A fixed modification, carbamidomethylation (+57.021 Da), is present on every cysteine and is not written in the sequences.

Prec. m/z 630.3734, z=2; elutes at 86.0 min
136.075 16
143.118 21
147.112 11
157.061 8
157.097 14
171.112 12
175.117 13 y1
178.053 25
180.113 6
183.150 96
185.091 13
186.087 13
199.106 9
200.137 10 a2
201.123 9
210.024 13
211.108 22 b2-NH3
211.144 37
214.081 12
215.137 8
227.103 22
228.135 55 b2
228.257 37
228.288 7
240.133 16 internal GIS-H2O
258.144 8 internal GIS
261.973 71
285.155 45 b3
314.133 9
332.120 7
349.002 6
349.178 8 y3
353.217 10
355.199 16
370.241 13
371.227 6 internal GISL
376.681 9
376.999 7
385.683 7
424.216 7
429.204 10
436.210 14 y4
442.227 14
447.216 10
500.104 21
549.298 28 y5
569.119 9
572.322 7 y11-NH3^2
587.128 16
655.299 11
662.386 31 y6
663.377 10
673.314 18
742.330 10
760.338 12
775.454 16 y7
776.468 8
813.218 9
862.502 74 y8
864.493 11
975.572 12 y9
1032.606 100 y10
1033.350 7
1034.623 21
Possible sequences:
* VQGISLILSSSR (prob. 0.99)
Chemical formula: C54H98N16O18 | Bond coverage: 9 of 11 | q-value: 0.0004 | Observed mass: 1258.732 Da | Order taken from the database: V1-Q2

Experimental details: The biological material was derived from Temnothorax nylanderi. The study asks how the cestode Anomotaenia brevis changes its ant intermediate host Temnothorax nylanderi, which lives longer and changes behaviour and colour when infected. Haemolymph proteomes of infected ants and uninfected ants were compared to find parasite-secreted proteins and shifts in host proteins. Protein cleavage by trypsin. MS2 spectra: HCD, acquired on Q Exactive HF.